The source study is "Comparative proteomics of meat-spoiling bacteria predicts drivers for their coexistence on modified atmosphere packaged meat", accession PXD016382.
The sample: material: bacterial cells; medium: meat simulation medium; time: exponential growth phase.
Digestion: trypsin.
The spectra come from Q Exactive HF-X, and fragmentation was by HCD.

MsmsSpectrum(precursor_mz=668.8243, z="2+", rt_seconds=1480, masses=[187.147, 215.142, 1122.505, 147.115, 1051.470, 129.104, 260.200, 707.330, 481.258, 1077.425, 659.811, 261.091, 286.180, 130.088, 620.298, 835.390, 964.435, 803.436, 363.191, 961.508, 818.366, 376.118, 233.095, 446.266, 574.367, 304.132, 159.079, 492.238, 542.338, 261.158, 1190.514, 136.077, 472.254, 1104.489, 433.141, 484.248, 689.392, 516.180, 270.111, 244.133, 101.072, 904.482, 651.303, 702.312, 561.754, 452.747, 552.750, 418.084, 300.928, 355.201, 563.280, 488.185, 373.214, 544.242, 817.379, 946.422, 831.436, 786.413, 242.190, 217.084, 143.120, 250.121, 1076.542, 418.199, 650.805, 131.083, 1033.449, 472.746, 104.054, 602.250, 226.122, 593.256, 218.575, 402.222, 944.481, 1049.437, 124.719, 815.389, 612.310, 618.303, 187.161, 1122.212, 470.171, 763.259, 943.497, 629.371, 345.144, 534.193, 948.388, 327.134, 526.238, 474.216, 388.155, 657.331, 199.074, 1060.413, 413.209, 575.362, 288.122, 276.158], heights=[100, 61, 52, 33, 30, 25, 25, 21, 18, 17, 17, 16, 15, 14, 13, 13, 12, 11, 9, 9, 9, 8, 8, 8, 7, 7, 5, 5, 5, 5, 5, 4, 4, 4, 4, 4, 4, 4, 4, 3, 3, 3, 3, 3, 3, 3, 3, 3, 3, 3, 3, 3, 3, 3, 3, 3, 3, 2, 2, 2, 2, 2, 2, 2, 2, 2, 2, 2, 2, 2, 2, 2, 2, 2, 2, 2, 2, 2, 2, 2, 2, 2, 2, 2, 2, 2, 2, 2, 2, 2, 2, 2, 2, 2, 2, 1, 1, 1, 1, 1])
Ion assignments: y1+ +K at 147.12, y2+ +E at 276.16, y3+ +S at 363.19, y4+ +E at 492.24, y5+ +A at 563.28, y6+ +G at 620.30, y7+ +S at 707.33, y8+ +Q at 835.39, y8++ at 418.20, y9+ +E at 964.44, y10+ +S at 1051.47, y10++ at 526.24, y11+ +A at 1122.51, y11++ at 561.75, y12++ +L at 618.30, b2+ +TL at 215.14, b3+ +A at 286.18, b4+ +S at 373.21, y1-H2O+ at 129.10, y1-NH3+ at 130.09, y8-H2O+ at 817.38, y8-NH3+ at 818.37, y9-H2O+ at 946.42, y10-H2O+ at 1033.45, y11-H2O+ at 1104.49, y11-H2O++ at 552.75, b4-H2O+ at 355.20, b5-H2O+ at 484.25, b6-H2O+ at 612.31, a2+ at 187.15, precursor-H2O++ at 659.81, int AS-CO at 131.08, int AS at 159.08, int SE-H2O at 199.07, int SE at 217.08, int ASE-H2O at 270.11, int ASE at 288.12, int SEQ-H2O at 327.13, int SEQ at 345.14, immonium Q at 101.07
Candidate peptides:
1. TLASEQSGAESEK	high, 99%
Mods: none
Chemical formula: C53H89N15O25
Calculated mass: 1335.6154 Da
Error: +13.9 ppm
Matched intensity: 66%
From protein: NlpC/P60 family protein (RAK27_08895, A0AAW9JQM7)
Residues: 201-213
Taxon: Carnobacterium maltaromaticum
Termini: one end was not made by the enzyme
Order not shown by the fragments: none